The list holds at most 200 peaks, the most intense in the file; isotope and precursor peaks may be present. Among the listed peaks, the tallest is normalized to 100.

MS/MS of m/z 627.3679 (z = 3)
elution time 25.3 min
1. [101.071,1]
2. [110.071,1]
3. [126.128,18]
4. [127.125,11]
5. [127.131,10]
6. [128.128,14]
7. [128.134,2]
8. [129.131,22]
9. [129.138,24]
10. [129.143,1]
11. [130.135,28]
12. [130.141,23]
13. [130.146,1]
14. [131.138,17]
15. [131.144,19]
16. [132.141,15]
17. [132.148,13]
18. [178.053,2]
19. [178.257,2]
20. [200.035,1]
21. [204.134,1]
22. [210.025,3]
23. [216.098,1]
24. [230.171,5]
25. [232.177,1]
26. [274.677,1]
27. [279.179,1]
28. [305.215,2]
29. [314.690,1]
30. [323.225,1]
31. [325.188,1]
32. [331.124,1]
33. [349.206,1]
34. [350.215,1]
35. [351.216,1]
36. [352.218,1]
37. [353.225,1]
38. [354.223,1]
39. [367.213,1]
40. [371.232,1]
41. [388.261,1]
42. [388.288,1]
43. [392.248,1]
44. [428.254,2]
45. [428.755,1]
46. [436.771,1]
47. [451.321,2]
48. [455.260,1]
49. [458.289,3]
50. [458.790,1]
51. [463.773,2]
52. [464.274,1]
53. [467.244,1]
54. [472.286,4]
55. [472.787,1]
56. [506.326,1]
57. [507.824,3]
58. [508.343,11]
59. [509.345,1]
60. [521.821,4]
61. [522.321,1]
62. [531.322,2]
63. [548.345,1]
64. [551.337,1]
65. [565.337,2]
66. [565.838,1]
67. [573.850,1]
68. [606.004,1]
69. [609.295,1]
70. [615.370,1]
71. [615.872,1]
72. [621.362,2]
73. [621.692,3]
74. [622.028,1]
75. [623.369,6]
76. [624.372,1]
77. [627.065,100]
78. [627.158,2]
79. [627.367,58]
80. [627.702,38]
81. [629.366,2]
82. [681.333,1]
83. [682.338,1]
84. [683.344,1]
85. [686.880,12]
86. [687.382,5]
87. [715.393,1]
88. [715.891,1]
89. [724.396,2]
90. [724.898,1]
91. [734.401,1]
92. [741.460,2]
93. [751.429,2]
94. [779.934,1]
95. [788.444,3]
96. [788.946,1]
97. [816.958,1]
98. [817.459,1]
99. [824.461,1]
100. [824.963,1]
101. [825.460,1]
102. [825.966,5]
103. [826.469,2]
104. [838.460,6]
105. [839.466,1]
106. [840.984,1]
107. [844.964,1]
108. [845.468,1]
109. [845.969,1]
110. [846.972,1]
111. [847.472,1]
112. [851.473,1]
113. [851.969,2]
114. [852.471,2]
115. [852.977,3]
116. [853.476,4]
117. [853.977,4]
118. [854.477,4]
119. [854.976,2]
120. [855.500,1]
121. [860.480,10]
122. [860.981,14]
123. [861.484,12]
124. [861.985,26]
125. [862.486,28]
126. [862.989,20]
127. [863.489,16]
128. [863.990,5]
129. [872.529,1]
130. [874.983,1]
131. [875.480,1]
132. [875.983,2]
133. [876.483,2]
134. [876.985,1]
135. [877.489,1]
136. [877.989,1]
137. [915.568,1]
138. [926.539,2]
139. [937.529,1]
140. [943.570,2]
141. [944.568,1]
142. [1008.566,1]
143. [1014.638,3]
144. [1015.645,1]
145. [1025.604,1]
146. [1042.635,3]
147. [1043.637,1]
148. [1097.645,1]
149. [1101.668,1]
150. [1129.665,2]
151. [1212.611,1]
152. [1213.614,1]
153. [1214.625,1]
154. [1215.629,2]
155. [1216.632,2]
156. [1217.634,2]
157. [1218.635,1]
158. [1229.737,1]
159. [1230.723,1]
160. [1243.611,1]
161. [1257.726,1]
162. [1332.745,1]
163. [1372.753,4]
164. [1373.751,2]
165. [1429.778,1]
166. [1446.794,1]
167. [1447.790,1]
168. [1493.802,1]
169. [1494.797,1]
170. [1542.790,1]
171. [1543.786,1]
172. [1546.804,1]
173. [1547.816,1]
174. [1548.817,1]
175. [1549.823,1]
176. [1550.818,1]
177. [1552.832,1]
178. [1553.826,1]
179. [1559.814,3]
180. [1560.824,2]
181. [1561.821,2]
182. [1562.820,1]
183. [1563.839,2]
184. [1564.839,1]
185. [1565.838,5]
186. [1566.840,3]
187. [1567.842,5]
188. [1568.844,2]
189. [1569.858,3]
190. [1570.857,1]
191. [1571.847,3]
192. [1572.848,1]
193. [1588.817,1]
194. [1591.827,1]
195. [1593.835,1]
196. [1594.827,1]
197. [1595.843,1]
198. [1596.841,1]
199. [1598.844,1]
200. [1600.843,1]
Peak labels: 451.321 y1+ +K(+304.21); 508.343 y2+ +G; 623.369 y3+ +D; 751.429 y4+ +Q; 838.460 y5+ +S; 937.529 y6+ +V; 1008.566 y7+ +A; 1332.745 y10+ +PLN; 392.248 b1+ +(+304.21)-S; 548.345 b2+ +R; 274.677 b2++; 872.529 b5+ +PLN; 436.771 b5++; 943.570 b6+ +A; 472.286 b6++; 1042.635 b7+ +V; 521.821 b7++; 1129.665 b8+ +S; 565.337 b8++; 1257.726 b9+ +Q; 629.366 b9++; 1372.753 b10+ +D; 686.880 b10++; 1429.778 b11+ +G; 715.393 b11++; 734.401 y4-NH3+; 367.213 y4-H2O++; 531.322 b2-NH3+; 314.690 b3-NH3++; 741.460 b4-NH3+; 371.232 b4-NH3++; 855.500 b5-NH3+; 428.254 b5-NH3++; 926.539 b6-NH3+; 463.773 b6-NH3++; 1025.604 b7-NH3+; 915.568 a6+; 1014.638 a7+; 1101.668 a8+; 1229.737 a9+; 621.362 parent-H2O+++; 621.692 parent-NH3+++; 627.367 parent+++; 325.188 PLN internal; 331.124 SQD internal; 101.071 immonium Q; 305.215 tag ion; 126.128 reporter ion; 127.125 reporter ion; 127.131 reporter ion; 128.128 reporter ion; 128.134 reporter ion; 129.131 reporter ion; 129.138 reporter ion; 129.143 reporter ion; 130.135 reporter ion; 130.141 reporter ion; 130.146 reporter ion; 131.138 reporter ion; 131.144 reporter ion; 132.141 reporter ion; 132.148 reporter ion; 428.755 b5-NH3++ isotope; 464.274 b6-NH3++ isotope; 472.787 b6++ isotope; 509.345 y2+ isotope; 522.321 b7++ isotope; 565.838 b8++ isotope; 622.028 parent-NH3+++ isotope; 624.372 y3+ isotope; 627.702 parent+++ isotope; 687.382 b10++ isotope; 715.891 b11++ isotope; 839.466 y5+ isotope; 944.568 b6+ isotope; 1015.645 a7+ isotope; 1043.637 b7+ isotope; 1373.751 b10+ isotope
Plausible peptides:
- (+304.21)-SRPLNAVSQDGK(+304.21) - 99%
Modifications: a TMTpro tag on the N-terminus and a TMTpro tag on K12
Theoretical neutral mass: 1879.0773 Da
Error: +2.5 ppm
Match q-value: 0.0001
Observed mass: 1879.082 Da
Order not shown by the fragments: P3-N5

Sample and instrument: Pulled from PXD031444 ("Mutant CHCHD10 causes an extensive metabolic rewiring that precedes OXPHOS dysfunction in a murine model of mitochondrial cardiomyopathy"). Sample origin: Mus musculus. The peptides come from proteins digested with trypsin. Data were collected with HCD fragmentation on Orbitrap Fusion Lumos.